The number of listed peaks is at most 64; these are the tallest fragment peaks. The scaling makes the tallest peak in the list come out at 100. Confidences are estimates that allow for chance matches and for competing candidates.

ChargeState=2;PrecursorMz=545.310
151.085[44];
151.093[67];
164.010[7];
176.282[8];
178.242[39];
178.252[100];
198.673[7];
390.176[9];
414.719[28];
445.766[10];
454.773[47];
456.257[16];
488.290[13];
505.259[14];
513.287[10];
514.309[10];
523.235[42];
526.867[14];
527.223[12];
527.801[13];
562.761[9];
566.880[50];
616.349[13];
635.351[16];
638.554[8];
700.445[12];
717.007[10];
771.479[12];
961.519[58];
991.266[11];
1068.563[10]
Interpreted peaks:
| m/z | ion |
|---|---|
| 390.176 | y3 |
| 445.766 | b8-H2O^2 |
| 454.773 | b8^2 |
| 616.349 | y5 |
| 700.445 | b6 |
| 771.479 | b7 |
| 961.519 | y8 |
Possible peptides:
  KTMLLIAHY - near certain
Modified residues: none
Elemental formula: C51H84N12O12S
Calculated monoisotopic mass: 1088.6052 Da
Matched intensity: 22%
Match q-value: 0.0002
Source protein: Intraflagellar transport protein 172 homolog (IFT172, Q9UG01)
Protein's organism: Homo sapiens
Order taken from the database: T2-L4

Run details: Sampled organism(s): Homo sapiens. The workflow contained no protease digestion step. Peptides were fragmented with CID.